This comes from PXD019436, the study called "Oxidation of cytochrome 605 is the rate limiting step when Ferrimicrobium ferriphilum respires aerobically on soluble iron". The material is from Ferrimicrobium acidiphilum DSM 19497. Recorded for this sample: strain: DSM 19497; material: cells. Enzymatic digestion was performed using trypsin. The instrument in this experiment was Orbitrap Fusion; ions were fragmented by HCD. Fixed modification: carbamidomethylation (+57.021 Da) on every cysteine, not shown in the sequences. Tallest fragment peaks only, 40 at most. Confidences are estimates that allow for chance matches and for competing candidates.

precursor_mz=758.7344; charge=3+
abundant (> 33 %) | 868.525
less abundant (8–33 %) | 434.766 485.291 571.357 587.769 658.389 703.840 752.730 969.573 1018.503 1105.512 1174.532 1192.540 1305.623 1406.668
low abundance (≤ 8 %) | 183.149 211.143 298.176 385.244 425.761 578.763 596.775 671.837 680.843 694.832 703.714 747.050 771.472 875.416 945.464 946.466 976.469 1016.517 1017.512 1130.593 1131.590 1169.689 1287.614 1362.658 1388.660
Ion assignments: 571.357 = y5, 658.389 = y6, 771.472 = y7, 868.525 = y8, 434.766 = y8++, 969.573 = y9, 485.291 = y9++, 1169.689 = y11, 875.416 = b7, 976.469 = b8, 1105.512 = b9, 1192.540 = b10, 596.775 = b10++, 1305.623 = b11, 1406.668 = b12, 703.840 = b12++, 425.761 = y8-H2O++, 1174.532 = b10-H2O, 587.769 = b10-H2O++, 1287.614 = b11-H2O, 1388.660 = b12-H2O, 694.832 = b12-H2O++, 752.730 = precursor-H2O+++, 183.149 = PI-CO internal, 211.143 = PI internal, 298.176 = PIS internal
Top candidate: KIDIEM(+15.99)ETESLTPISPLSVR
How sure: 0.90
Also possible: -
Precursor error: -0.5 ppm
Explained intensity: 86%
Protein match: NAD dependent epimerase/dehydratase family protein (FEAC_10160, A0A0D8FYD1)
Organism: Ferrimicrobium acidiphilum
Precursor neutral mass: 2273.181 Da
Order not shown by the fragments: K1-E7, P16-R20